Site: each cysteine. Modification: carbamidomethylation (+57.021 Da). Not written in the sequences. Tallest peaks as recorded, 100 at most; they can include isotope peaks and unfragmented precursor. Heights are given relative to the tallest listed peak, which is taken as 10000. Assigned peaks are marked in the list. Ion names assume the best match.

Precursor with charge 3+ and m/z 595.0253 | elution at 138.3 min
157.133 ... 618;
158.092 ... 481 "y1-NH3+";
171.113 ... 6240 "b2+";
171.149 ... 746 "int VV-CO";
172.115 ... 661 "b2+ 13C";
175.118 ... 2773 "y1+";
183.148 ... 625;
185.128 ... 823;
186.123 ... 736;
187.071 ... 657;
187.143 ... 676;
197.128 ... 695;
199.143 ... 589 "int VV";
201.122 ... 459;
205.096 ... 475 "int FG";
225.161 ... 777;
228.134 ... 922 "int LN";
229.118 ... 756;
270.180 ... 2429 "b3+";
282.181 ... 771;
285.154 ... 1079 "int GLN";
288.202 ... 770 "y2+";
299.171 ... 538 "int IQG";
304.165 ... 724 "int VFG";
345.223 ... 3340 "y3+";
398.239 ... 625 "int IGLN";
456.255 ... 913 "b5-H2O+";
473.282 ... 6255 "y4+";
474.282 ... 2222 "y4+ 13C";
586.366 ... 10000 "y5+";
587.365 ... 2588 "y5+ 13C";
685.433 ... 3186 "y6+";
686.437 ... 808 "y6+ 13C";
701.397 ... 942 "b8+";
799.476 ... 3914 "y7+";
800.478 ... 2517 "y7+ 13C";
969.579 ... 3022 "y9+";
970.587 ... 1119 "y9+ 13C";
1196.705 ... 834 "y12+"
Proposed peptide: AVVFGLGGIGLNVIQGLR
Conf.: 0.99
Precursor error: +1.4 ppm
Share of listed intensity explained: 89%
Bond coverage: 12 of 17
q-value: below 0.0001
Precursor neutral mass: 1782.054 Da

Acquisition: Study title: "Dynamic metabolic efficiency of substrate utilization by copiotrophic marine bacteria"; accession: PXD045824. The study covers Alteromonas macleodii and Ruegeria pomeroyi DSS-3. Sample details: strain: DSS-3; material: cells; medium: acetate. The proteins had been digested by trypsin. The mass spectrometer was Orbitrap Fusion.